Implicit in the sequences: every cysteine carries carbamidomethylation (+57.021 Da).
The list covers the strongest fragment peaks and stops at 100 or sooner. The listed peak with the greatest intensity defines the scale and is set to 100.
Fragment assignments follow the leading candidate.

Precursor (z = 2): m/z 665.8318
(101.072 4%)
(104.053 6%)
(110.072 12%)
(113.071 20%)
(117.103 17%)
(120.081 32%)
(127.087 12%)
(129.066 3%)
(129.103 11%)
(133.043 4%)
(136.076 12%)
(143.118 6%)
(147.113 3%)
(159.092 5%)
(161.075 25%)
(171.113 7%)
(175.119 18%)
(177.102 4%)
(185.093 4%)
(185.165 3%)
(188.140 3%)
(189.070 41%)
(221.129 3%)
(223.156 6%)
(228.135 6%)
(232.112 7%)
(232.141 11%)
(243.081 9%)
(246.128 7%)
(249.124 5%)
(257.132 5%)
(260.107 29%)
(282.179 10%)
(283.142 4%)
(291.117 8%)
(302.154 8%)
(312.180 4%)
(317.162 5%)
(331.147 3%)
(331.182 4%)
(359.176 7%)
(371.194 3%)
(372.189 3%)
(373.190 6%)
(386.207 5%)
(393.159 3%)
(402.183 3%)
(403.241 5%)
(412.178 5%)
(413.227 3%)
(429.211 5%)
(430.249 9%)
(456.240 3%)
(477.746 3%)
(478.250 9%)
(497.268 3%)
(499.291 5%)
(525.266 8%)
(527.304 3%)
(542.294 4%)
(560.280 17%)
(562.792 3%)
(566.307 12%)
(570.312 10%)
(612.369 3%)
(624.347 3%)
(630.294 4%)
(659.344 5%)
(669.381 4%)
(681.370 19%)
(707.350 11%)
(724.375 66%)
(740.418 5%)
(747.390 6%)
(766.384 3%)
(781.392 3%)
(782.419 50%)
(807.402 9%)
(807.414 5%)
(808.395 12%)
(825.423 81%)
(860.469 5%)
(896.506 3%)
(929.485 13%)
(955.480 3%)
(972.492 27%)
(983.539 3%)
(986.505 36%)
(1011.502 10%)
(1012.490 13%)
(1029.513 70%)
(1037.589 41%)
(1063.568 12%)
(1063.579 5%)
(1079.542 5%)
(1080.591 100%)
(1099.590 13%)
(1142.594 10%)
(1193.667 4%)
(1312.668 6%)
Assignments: 175.119 (y1 +R), 232.141 (y2 +G), 403.241 (y3 +K(+43.01)), 566.307 (y4 +Y), 724.375 (y6 +GT), 825.423 (y7 +T), 972.492 (y8 +F), 1029.513 (y9 +G), 1142.594 (y10 +L), 189.070 (b2 +GM), 302.154 (b3 +L), 359.176 (b4 +G), 707.350 (y6-NH3), 807.414 (y7-H2O), 808.395 (y7-NH3), 477.746 (y8-H2O++), 1011.502 (y9-H2O), 1012.490 (y9-NH3), 562.792 (y10-H2O++), 161.075 (a2), 331.182 (a4), 143.118 (int LG-CO), 171.113 (int LG), 221.129 (int FT-CO), 249.124 (int FT), 104.053 (immonium M), 120.081 (immonium F), 136.076 (immonium Y)
Ranking: {"GMLGFTGTYK(+43.01)GR": "90%"}
Modifications: carbamylation on K10
Formula: C58H91N17O17S
Calculated mass: 1329.6500 Da
Error: -0.7 ppm
Cleavages seen: 9 of 11
Organism: Enterobacter cloacae

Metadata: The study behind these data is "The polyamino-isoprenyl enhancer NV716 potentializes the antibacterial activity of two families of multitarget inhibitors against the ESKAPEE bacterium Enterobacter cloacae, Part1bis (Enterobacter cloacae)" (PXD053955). Sample organism: Enterobacter cloacae. Recorded for this sample: strain: ATCC 23355; material: cell lysate; extract: streptavidin enrichment of click-labelled proteins. Protease used: trypsin. Measurements were performed with Q Exactive Plus as the instrument. Charge deconvolution was applied to those fragments whose charge was readable.